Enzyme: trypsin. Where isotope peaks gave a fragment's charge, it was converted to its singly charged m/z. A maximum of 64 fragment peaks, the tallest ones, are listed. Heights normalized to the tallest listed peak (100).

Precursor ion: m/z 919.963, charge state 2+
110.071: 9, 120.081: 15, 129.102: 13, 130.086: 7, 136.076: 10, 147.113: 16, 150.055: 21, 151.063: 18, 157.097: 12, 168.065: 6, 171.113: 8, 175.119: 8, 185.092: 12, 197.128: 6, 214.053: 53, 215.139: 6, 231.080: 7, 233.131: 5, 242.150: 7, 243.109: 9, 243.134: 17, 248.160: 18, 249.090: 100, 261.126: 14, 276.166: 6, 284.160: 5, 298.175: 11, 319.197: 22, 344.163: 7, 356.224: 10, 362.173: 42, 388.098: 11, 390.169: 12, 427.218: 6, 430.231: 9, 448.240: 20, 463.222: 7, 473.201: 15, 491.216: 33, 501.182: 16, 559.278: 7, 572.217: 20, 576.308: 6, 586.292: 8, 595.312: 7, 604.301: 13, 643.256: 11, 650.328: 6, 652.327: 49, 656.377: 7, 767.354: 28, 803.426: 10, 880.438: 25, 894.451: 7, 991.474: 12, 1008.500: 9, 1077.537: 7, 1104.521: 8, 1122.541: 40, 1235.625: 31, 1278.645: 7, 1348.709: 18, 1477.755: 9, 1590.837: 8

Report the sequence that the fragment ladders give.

Precursor m/z 919.963, charge 2+, neutral mass 1837.911 Da.

From the C-terminus, the y series, with water plus one proton (19.018) as its origin:
y1 147.113: +128.095 = K
y2 248.160: +101.047 = T
y3 319.197: +71.037 = A
y4 448.240: +129.043 = E
y5 595.312: +147.072 = F
y6 652.327: +57.015 = G
y7 767.354: +115.027 = D
y8 880.438: +113.084 = L/I
y9 1008.500: +128.062 = Q
y10 1122.541: +114.041 = N
y11 1235.625: +113.084 = L/I
y12 1348.709: +113.084 = L/I
y13 1477.755: +129.046 = E
y14 1590.837: +113.082 = L/I
Delta (MH+ - last y): 248.08 = a mass that would fit M(+15.99) + T

b ladder (N-terminus first), start = proton (1.007):
b2 249.090: +248.083 = a mass that would fit M(+15.99) + T
b3 362.173: +113.083 = L/I
b4 491.216: +129.043 = E
b5 604.301: +113.085 = L/I

Reading, N- to C-terminus: [gap 248.083]LELLNQLDGFEATK (unresolved stretches are given as masses). L is written for L/I.

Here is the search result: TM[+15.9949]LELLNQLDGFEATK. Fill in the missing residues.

Gap 248.083 -> TM[+15.9949] (248.083)
Whole peptide: calculated 1837.913 Da, measured 1837.911.

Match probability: 0.99
Annotation: 147.113 = y1 +K, 248.160 = y2 +T, 319.197 = y3 +A, 448.240 = y4 +E, 595.312 = y5 +F, 652.327 = y6 +G, 767.354 = y7 +D, 880.438 = y8 +L, 1008.500 = y9 +Q, 1122.541 = y10 +N, 1235.625 = y11 +L, 1348.709 = y12 +L, 1477.755 = y13 +E, 1590.837 = y14 +L, 249.090 = b2 +TM[+15.9949], 362.173 = b3 +L, 491.216 = b4 +E, 604.301 = b5 +L, 129.102 = y1-H2O, 130.086 = y1-NH3, 430.231 = y4-H2O, 991.474 = y9-NH3, 1104.521 = y10-H2O, 185.092 = b2-CH4SO, 231.080 = b2-H2O, 298.175 = b3-CH4SO, 344.163 = b3-H2O, 427.218 = b4-CH4SO, 473.201 = b4-H2O, 586.292 = b5-H2O, 463.222 = a4, 576.308 = a5, 215.139 = int. LE-CO, 233.131 = int. M[+15.9949]L-CO, 242.150 = int. QL, 243.109 = int. NQ, 243.134 = int. LE, 261.126 = int. M[+15.9949]L, 390.169 = int. M[+15.9949]LE, 120.081 = imm(F)